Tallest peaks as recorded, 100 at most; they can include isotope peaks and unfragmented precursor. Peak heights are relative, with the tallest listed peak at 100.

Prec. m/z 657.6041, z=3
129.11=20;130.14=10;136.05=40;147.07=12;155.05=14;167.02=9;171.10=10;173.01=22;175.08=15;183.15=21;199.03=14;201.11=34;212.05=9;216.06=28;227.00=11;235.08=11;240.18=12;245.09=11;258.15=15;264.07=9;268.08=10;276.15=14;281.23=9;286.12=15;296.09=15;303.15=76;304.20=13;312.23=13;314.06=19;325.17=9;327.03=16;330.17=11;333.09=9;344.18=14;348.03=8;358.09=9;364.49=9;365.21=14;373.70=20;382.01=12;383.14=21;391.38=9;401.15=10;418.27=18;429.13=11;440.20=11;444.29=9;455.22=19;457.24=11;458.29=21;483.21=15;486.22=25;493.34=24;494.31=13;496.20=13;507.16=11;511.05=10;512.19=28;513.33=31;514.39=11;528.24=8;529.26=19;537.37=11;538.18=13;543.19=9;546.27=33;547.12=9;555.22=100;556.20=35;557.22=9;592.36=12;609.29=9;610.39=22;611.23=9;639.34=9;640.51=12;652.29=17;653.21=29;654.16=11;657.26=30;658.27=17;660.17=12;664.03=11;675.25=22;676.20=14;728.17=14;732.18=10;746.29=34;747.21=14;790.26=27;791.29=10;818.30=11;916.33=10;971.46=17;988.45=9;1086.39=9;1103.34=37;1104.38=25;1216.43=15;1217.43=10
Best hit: EALSQQLDS[Phospho]EDEQDQR
Estimated probability: 95%
Not ruled out: EALS[Phospho]QQLDSEDEQDQR (prob. 5%)
The peaks do not settle the modification site.
Mods: phosphorylation on S9
Formula: C74H120N23O38P
Theoretical neutral mass: 1969.7902 Da
Error: +0.1 ppm
Species: Mus musculus
Measured neutral mass: 1969.790 Da
Order not fixed by the main ion series: E1-A2, Q6-D8, S9-E10
Matched peaks under the best match: 175.08 -> y(1), 303.15 -> y(2), 418.27 -> y(3), 546.27 -> y(4), 675.25 -> y(5), 790.26 -> y(6), 1086.39 -> y(8), 201.11 -> b(2), 314.06 -> b(3), 401.15 -> b(4), 529.26 -> b(5), 528.24 -> y(4)-H2O, 1216.43 -> y(10)-H3PO4, 296.09 -> b(3)-H2O, 383.14 -> b(4)-H2O, 512.19 -> b(5)-NH3, 173.01 -> a(2), 286.12 -> a(3) or y(2)-NH3, 547.12 -> y(4) iso1, 791.29 -> y(6) iso1, 1217.43 -> y(10)-H3PO4 iso1

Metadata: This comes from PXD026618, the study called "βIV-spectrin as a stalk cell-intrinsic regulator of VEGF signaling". The sample was obtained from Mus musculus. Sample conditions: material: endothelial cells; extract: phosphopeptide enrichment, TiO2. Spectra were acquired on Orbitrap Fusion Lumos. Fragment tolerance: 0.5 m/z.